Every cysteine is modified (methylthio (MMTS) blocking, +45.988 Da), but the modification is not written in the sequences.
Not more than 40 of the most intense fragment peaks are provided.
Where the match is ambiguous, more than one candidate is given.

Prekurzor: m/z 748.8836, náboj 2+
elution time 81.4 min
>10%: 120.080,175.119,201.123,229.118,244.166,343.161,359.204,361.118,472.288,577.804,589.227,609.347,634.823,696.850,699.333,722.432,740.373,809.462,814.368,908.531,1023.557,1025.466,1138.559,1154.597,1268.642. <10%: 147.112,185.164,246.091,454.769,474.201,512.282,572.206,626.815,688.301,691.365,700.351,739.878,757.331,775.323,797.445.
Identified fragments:
175.119 y1
201.123 a2
229.118 b2
246.091 internal NM
343.161 b3
359.204 y3
361.118 internal NMD
454.769 y8++
472.288 y4
474.201 b4
512.282 y9++
572.206 b5-NH3
577.804 y10++
589.227 b5
609.347 y5
634.823 y11++
688.301 b6
691.365 y12++
722.432 y6
739.878 precursor-H2O++
775.323 b7
809.462 y7
908.531 y8
1023.557 y9
1025.466 b9
1138.559 b10
1154.597 y10
1268.642 y11
Candidates:
1) DLNMDVSLHLPSR (0.99)
Mods: none; Formula: C63H105N19O21S; Theoretical neutral mass: 1495.7453 Da; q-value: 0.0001; From protein: Complement C3 (C3, P01026); Position in protein: 1291-1303; Organism: Rattus norvegicus

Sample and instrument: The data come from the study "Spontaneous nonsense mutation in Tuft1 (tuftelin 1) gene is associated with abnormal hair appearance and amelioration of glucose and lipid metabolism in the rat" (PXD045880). Sample organism: Rattus norvegicus. The sample: strain: BXH6 recombinant inbred; material: liver; genotype: Tuft1 nonsense mutant. Protein cleavage by trypsin. Instrument: Orbitrap Exploris 480; fragmentation: HCD.